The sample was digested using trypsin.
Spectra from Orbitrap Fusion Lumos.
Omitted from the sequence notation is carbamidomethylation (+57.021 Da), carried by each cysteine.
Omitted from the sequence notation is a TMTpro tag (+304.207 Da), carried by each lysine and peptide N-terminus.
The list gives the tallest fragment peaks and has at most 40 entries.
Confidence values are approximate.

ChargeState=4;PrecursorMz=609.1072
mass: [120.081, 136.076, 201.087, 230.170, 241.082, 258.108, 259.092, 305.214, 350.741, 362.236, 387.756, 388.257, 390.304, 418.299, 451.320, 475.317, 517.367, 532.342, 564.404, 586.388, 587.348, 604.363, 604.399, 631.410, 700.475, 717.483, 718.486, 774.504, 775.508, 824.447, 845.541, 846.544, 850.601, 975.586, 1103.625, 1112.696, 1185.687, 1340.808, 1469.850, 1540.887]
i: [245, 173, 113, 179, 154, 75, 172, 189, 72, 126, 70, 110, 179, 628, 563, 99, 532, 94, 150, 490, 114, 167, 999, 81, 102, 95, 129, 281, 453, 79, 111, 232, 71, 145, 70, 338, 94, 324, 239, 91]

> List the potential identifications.
KIFDIDEAEEAIK
Posterior probability: 0.95

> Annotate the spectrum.
  451.32 y1
  564.40 y2
  850.60 b2
  1112.70 b4
  1340.81 b6
  1469.85 b7
  1540.89 b8
  120.08 immonium F
  305.21 tag ion

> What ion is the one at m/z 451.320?
Peak at m/z 451.320, assigned y1: the last residue (K), charge 1+.

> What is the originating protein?
Eukaryotic translation initiation factor 2 subunit 2 (Eif2s2, Q99L45), residues 87 to 99.

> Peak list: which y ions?
y1 and y2.

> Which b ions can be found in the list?
b2, b4, b6, b7 and b8.